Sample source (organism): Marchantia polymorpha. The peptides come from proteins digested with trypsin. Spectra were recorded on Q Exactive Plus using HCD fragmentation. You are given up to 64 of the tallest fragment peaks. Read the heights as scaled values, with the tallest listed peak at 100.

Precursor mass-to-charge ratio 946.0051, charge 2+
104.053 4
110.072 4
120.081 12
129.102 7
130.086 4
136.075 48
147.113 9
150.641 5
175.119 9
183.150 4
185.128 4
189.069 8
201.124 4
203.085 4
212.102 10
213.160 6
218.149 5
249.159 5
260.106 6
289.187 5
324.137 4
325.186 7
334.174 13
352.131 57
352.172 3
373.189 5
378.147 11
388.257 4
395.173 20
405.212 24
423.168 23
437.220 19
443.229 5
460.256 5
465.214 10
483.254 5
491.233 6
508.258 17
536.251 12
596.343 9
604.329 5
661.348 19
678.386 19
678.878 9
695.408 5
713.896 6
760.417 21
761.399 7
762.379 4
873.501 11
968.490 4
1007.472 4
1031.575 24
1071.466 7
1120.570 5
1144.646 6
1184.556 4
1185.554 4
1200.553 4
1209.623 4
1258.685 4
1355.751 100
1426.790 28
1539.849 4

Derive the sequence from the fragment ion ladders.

The precursor at m/z 946.0051, charge 2+, has a neutral mass of 1889.996 Da.

From the C-terminus, the y series, with water plus one proton (19.018) as its origin:
y1 147.113: +128.095 = K
y2 218.149: +71.036 = A
y3 289.187: +71.038 = A
y4 388.257: +99.070 = V
y6 604.329: +216.072 = possibly D + T, or E + S
y7 661.348: +57.019 = G
y8 760.417: +99.069 = V
y9 873.501: +113.084 = L/I
y11 1031.575: +158.074 = possibly A + S, or G + T
y12 1144.646: +113.071 = L/I
y13 1258.685: +114.039 = N
y14 1355.751: +97.066 = P
y15 1426.790: +71.039 = A
Mass difference, last y ion to MH+: 464.21 = a stretch that the mass alone does not identify

b series, read from the N-terminus, starting from a proton (1.007):
b2 189.069: +188.062 = possibly G + M, or S + T
b3 352.131: +163.062 = Y
b4 465.214: +113.083 = L/I
b5 536.251: +71.037 = A

What the steps support is [188.062 Da]YLAPNL[158.074 Da]LVG[216.072 Da]VAAK; they leave the rest open. Mass does not tell L from I, so L stands for either.

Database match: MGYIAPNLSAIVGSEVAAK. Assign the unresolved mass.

MG accounts for the 188.062 gap (calc. 188.062).
SA accounts for the 158.074 gap (calc. 158.069).
SE accounts for the 216.072 gap (calc. 216.075).
The peptide's calculated mass is 1889.992 Da.

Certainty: high
Annotation: 147.113 [y1]; 218.149 [y2]; 289.187 [y3]; 388.257 [y4]; 604.329 [y6]; 661.348 [y7]; 760.417 [y8]; 873.501 [y9]; 1031.575 [y11]; 1144.646 [y12]; 1258.685 [y13]; 1355.751 [y14]; 678.386 [y14^2]; 1426.790 [y15]; 713.896 [y15^2]; 1539.849 [y16]; 189.069 [b2]; 352.131 [b3]; 465.214 [b4]; 536.251 [b5]; 129.102 [y1-H2O]; 130.086 [y1-NH3]; 201.124 [y2-NH3]; 324.137 [a3]; 437.220 [a4]; 508.258 [a5]; 185.128 [internal IA]; 212.102 [internal PN]; 213.160 [internal IV]; 325.186 [internal PNL]; 334.174 [internal GYI]; 405.212 [internal GYIA]; 483.254 [internal PNLSA]; 596.343 [internal PNLSAI]; 104.053 [imm(M)]; 136.075 [imm(Y)]